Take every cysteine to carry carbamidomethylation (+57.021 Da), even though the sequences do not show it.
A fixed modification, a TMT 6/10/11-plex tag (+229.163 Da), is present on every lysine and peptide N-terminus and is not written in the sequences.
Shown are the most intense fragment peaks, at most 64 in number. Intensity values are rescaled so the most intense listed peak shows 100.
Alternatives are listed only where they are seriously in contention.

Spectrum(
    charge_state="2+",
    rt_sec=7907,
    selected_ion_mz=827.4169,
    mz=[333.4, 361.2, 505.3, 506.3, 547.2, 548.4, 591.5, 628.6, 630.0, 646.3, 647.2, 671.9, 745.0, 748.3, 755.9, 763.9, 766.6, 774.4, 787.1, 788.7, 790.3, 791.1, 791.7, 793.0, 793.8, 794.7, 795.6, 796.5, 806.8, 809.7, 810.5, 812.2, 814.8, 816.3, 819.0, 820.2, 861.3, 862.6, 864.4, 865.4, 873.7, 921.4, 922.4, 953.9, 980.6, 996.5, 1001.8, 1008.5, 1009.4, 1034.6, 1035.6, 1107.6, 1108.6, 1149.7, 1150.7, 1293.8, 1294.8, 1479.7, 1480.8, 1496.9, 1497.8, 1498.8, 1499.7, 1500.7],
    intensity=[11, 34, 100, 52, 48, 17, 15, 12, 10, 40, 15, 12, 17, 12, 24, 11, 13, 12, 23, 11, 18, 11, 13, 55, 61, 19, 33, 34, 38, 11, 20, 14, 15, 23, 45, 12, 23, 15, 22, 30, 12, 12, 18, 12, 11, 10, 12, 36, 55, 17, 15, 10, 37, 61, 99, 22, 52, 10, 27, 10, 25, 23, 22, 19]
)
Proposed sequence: MWVFAGLDSNER 99%
PTMs: only the fixed ones; Molecular formula: C71[13C]4H113N18[15N]O21S; Error: +0.5 ppm; Share of listed intensity explained: 28%; Protein match: Kelch repeat (PAPYR_6933, A0ABQ8UE86); Protein positions: 179-190; Neutral mass: 1652.819 Da; Residues whose order the peaks leave open: S9-E11
Annotation: 505.3 (y4), 790.3 (y7), 861.3 (y8), 1008.5 (y9), 1107.6 (y10), 361.2 (b1), 547.2 (b2), 646.3 (b3), 864.4 (b5), 921.4 (b6), 1034.6 (b7), 1149.7 (b8), 1479.7 (b11), 548.4 (b2+i), 647.2 (b3+i)

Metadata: The specimen is from Paratrimastix pyriformis. Recorded for this sample: material: cells; tmt channels: differential centrifugation subcellular fractions (LOPIT). Proteins were cut into peptides with trypsin. Precursors were fragmented using CID; instrument: Orbitrap Fusion. Low-resolution MS/MS; allow 0.5 m/z on fragment masses.